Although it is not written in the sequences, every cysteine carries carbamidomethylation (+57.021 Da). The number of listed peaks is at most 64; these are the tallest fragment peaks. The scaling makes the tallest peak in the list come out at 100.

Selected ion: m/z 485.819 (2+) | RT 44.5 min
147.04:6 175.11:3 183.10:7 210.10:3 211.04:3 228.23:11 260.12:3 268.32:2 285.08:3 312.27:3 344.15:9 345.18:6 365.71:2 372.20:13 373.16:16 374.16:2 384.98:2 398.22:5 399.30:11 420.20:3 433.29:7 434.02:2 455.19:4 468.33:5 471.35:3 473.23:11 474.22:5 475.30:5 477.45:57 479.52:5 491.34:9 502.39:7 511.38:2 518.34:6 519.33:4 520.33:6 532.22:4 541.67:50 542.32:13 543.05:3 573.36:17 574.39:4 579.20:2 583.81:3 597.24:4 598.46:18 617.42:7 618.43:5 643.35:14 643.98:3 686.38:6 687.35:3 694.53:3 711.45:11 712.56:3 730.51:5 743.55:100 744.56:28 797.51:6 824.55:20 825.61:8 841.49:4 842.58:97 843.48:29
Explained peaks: 210.10 [b(2)-H2O]; 228.23 [b(2)]; 372.20 [y(7)^2]; 502.39 [y(4)]; 573.36 [y(5)]; 574.39 [y(5) isotope]; 598.46 [b(6)]; 694.53 [b(7)-NH3]; 711.45 [b(7)]; 712.56 [b(7) isotope]; 743.55 [y(7)]; 744.56 [y(7) isotope]; 824.55 [b(8)]; 842.58 [y(8)]; 843.48 [y(8) isotope]
Rank 1: KVGIAEILK (confidence 0.99)
Modifications: none | Monoisotopic mass: 969.6223 Da | Explained intensity: 50% | Bonds covered: 7 of 8 | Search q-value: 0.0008 | Protein: Small ribosomal subunit protein uS8 (rpsH, U1GDM9) | Location: 33-41 | Specificity: one end was not made by the enzyme | Order not shown by the fragments: G3-I4

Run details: The analysed material came from Cutibacterium granulosum DSM 20700. The digestion used trypsin. Spectra from Orbitrap Fusion Lumos, fragmentation method CID. Low-resolution MS/MS; allow 0.5 m/z on fragment masses.